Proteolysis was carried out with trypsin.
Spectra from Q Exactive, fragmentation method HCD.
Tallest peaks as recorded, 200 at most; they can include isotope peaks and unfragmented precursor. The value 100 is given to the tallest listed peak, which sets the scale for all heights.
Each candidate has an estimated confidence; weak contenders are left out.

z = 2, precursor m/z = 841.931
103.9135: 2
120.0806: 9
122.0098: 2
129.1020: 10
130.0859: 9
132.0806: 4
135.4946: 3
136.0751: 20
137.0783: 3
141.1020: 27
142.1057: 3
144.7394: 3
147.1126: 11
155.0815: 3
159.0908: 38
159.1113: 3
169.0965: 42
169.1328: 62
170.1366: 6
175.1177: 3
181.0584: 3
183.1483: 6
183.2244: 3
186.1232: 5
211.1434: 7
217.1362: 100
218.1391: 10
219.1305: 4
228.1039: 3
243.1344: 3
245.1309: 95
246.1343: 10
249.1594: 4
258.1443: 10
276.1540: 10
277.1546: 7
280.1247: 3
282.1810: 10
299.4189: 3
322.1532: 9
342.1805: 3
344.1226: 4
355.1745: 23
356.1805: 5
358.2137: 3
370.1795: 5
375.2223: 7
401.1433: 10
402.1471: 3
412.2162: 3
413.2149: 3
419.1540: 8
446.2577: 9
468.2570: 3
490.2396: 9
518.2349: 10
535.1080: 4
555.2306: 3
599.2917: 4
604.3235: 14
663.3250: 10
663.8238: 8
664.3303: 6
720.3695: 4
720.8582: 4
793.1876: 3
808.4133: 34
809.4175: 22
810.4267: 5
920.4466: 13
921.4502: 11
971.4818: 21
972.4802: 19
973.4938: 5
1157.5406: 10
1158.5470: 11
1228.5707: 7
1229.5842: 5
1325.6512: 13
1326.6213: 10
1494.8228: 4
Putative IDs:
- LMLPAWYGFGTAVEK - confident, 99%
Modified residues: none | Intensity explained: 72% | Cleavages seen: 10 of 14 | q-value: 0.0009 | Order taken from the database: L1-M2, P4-A5, G8-F9, G10-T11
Assigned peaks:
y1 147.1126
y2 276.1540
y3 375.2223
y4 446.2577
y6 604.3235
y8 808.4133
y9 971.4818
y10 1157.5406
y12 1325.6512
y12^2 663.3250
b2 245.1309
b3 358.2137
y1-18 129.1020
y1-17 130.0859
y2-18 258.1443
a2 217.1362
internal PA-28 141.1020
internal PA 169.0965
internal LP-28 183.1483
internal LP 211.1434
internal LPA 282.1810
internal MLP 342.1805
internal PAW 355.1745
internal LPAW 468.2570
internal PAWY 518.2349
imm. F 120.0806
imm. Y 136.0751
imm. W 159.0908
imm. Y M+1 137.0783
internal PA-28 M+1 142.1057
a2 M+1 218.1391
b2 M+1 246.1343
internal PAW M+1 356.1805
y12^2 M+1 663.8238
y12^2 M+2 664.3303
y8 M+1 809.4175
y8 M+2 810.4267
y9 M+1 972.4802
y10 M+1 1158.5470